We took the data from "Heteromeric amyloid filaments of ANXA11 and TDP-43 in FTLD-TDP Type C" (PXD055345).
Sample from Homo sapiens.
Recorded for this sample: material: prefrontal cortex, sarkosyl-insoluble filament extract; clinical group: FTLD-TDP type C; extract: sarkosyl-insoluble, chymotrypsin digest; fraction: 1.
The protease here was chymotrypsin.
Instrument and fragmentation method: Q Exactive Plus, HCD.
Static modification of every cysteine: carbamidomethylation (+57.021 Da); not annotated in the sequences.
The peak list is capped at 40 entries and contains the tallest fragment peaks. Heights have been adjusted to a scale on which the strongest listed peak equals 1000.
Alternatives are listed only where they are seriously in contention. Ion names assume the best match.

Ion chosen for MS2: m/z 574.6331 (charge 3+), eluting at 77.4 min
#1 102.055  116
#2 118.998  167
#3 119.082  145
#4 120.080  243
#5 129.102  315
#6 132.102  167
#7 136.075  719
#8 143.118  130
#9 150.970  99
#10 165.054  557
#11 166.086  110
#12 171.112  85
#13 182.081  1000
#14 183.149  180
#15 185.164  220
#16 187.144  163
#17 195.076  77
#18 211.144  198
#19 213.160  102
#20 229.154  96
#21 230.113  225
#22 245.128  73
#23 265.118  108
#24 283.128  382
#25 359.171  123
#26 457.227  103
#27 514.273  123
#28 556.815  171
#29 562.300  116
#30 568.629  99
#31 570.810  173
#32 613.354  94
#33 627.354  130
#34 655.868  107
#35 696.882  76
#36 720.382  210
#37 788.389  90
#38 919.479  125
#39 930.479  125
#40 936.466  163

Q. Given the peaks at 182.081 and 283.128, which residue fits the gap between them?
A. That is a gap of 101.047, so it matches threonine (T) (residue mass 101.048).

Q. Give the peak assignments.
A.
ion	m/z
y1	182.081
immonium Y	136.075
y2	283.128
immonium F	120.080
b13 2+	720.382
internal PL	211.144
internal PL-CO	183.149
b10 2+	570.810
internal LG-CO	143.118
b11 2+	627.354
b8	930.479
internal PFN	359.171
b9 2+	514.273
b10-NH3 2+	562.300
a1	102.055
y2-H2O	265.118
b12 2+	655.868
b8-NH3 2+	457.227
precursor-H2O 3+	568.629
internal LG	171.112
internal PF	245.128

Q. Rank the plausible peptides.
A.
1. ERTGKPFNPLLGETY (99%)

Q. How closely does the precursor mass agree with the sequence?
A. m/z (calc) = 574.6334; error = -0.6 ppm.

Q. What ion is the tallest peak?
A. You are looking at y1 at m/z 182.081, which corresponds to the last residue (Y), charge 1+.

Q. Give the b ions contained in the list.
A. b8, b9, b10, b11, b12 and b13.